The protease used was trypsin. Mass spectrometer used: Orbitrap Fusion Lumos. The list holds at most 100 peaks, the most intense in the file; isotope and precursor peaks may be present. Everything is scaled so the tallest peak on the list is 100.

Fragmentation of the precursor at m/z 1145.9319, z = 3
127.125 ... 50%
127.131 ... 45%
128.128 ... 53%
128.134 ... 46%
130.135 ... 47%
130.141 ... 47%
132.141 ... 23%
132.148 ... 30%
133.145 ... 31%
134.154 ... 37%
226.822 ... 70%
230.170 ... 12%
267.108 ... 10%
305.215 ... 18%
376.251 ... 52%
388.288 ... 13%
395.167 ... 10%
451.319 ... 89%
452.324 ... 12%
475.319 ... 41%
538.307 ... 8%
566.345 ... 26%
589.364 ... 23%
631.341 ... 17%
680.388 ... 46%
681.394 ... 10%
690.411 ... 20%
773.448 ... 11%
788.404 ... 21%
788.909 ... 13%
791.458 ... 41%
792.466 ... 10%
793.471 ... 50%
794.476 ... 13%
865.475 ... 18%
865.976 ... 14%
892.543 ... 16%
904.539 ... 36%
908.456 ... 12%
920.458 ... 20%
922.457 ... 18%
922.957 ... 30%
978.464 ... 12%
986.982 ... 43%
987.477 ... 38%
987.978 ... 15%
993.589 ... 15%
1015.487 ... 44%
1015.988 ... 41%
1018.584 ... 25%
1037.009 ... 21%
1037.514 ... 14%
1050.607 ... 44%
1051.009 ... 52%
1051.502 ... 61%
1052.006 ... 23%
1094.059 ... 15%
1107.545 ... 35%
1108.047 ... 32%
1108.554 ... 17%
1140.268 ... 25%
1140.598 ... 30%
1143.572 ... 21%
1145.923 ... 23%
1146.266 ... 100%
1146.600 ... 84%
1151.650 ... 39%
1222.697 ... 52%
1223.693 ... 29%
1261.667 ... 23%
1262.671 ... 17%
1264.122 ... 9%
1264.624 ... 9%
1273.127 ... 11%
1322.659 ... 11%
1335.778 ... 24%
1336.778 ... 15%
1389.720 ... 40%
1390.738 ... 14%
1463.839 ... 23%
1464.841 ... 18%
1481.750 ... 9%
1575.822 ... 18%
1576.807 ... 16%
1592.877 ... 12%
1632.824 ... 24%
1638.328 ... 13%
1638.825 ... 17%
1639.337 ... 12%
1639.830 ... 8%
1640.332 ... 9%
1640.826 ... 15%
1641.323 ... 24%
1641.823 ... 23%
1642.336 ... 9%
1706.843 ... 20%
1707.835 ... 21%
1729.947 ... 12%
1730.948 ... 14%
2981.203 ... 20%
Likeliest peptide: (+304.21)-AVNTTLNGGEQWMHEGAIATGTVINDK(+304.21) [99%]
PTMs: a TMTpro tag on the N-terminus and a TMTpro tag on K27; Calculated mass: 3434.7749 Da; Mass error: -0.3 ppm; Intensity explained: 75%; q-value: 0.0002; Observed mass: 3434.774 Da; Order not fixed by the main ion series: G8-E10
Peak assignments:
127.125,tag reporter
127.131,tag reporter
128.128,tag reporter
128.134,tag reporter
130.135,tag reporter
130.141,tag reporter
132.141,tag reporter
132.148,tag reporter
133.145,tag reporter
134.154,tag reporter
267.108,int. HE
305.215,whole tag
376.251,b1
395.167,int. HEGA
451.319,y1
452.324,y1 isotope
475.319,b2
566.345,y2
589.364,b3
680.388,y3
681.394,y3 isotope
690.411,b4
773.448,b5-H2O
791.458,b5
792.466,b5 isotope
793.471,y4
794.476,y4 isotope
865.475,y14++
865.976,y14++ isotope
892.543,y5
904.539,b6
922.457,b14++
922.957,b14++ isotope
978.464,b15-NH3++
986.982,b15++
987.477,b15++ isotope
987.978,b15++ 2nd isotope
993.589,y6
1015.487,b16++
1015.988,b16++ isotope
1018.584,b7
1050.607,y7
1051.009,b17++
1051.502,b17++ isotope
1052.006,b17++ 2nd isotope
1107.545,b18++
1108.047,b18++ isotope
1108.554,b18++ 2nd isotope
1140.268,parent-NH3+++
1140.598,parent-NH3+++ isotope
1143.572,y18-H2O++
1145.923,parent+++
1151.650,y8
1222.697,y9
1223.693,y9 isotope
1261.667,b10
1262.671,b10 isotope
1264.122,b22-NH3++
1264.624,b22-NH3++ isotope
1335.778,y10
1336.778,y10 isotope
1389.720,b11
1463.839,y12
1464.841,y12 isotope
1575.822,b12
1592.877,y13
1706.843,b13
1707.835,b13 isotope
1729.947,y14
1730.948,y14 isotope